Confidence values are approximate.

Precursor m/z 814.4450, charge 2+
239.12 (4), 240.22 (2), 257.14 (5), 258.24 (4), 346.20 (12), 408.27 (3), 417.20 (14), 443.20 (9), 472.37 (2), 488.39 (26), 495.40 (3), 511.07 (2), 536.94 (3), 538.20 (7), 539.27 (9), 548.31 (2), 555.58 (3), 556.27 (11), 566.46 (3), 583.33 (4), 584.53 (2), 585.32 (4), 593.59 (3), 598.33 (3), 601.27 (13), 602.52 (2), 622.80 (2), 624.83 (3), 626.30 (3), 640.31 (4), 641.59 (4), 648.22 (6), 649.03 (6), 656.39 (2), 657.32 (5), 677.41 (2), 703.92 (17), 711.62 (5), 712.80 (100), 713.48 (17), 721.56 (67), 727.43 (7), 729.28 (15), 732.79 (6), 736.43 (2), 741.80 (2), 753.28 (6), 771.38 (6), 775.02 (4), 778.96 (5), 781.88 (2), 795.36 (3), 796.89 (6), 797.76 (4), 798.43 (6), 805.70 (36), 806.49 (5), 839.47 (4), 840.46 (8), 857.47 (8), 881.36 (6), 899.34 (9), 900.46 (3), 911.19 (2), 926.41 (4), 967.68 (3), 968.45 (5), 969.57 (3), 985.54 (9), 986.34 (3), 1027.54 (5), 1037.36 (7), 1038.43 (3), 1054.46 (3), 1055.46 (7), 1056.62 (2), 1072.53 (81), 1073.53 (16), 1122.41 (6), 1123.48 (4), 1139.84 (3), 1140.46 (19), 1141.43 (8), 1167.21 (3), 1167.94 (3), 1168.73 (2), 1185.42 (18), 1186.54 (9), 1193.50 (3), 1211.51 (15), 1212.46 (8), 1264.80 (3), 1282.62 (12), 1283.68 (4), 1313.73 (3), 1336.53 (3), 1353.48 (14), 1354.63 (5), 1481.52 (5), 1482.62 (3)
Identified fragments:
346.20  y3
417.20  y4
488.39  y5
601.27  y6
729.28  y7
857.47  y8
985.54  y9
1072.53  y10
1185.42  y11
1313.73  y12
721.56  y13 2+
443.20  b4
556.27  b5
771.38  b7
899.34  b8
1027.54  b9
1140.46  b10
1211.51  b11
1282.62  b12
1353.48  b13
257.14  y2-H2O
583.33  y6-H2O
840.46  y8-NH3
968.45  y9-NH3
1054.46  y10-H2O
538.20  b5-H2O
539.27  b5-NH3
626.30  b6-NH3
753.28  b7-H2O
881.36  b8-H2O
1193.50  b11-H2O
1336.53  b13-NH3
805.70  precursor-H2O 2+
900.46  b8 isotope
969.57  y9-NH3 isotope
986.34  y9 isotope
1073.53  y10 isotope
1141.43  b10 isotope
1186.54  y11 isotope
1212.46  b11 isotope
1283.68  b12 isotope
1354.63  b13 isotope
Peptide call: ADQQISQQKIAAAQK
Est. probability: 99%
Alternative assignments: -
Chemical formula: C68H118N22O24 | Calculated monoisotopic mass: 1626.8689 Da | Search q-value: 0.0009 | Observed mass: 1626.875 Da | Order taken from the database: A1-D2, Q14-K15

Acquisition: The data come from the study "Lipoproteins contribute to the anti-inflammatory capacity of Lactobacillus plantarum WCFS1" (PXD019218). The specimen is from Lactiplantibacillus plantarum WCFS1. Sample conditions: strain: WCFS1; material: culture supernatant proteins; medium: chemically defined medium; extract: TCA precipitation, SDS-PAGE gel slices; genotype: lgt deletion mutant; fraction: gel slice 5. The proteins were cleaved with trypsin. These are CID spectra acquired on LTQ Orbitrap. The fragment scans are low resolution (about ±0.5 m/z).